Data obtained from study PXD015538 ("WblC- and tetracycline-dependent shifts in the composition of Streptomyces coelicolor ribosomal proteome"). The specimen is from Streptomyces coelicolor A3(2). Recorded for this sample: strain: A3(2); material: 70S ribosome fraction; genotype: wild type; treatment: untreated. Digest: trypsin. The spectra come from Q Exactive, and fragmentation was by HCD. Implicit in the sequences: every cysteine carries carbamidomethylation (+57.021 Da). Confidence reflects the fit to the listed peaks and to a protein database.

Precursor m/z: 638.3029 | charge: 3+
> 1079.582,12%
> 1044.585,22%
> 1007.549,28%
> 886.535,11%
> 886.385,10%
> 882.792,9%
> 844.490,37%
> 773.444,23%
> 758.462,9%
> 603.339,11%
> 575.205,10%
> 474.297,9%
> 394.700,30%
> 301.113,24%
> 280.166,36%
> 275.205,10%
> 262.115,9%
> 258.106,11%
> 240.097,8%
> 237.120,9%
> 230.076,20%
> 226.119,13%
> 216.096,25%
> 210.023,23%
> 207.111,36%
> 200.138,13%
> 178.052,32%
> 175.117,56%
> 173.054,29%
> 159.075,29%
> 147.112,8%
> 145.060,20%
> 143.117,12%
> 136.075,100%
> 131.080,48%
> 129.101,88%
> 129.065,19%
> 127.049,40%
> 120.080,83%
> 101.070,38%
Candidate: GDQSFNDAAYAGLEQAKK
Certainty: very high
Formula: C82H125N23O30 | Precursor error: -4.9 ppm | Matched intensity: 49% | Bonds covered: 9 of 17 | Observed mass: 1911.887 Da | Stretches of unproven order: G1-D2, S4-A9, G12-L13, Q15-A16
Peak annotations:
101.070 → Q immonium
120.080 → F immonium
129.101 → y1-H2O
136.075 → Y immonium
145.060 → a2
147.112 → y1
173.054 → b2
258.106 → int DAA
275.205 → y2
301.113 → b3
474.297 → y4
603.339 → y5
773.444 → y7
844.490 → y8
1007.549 → y9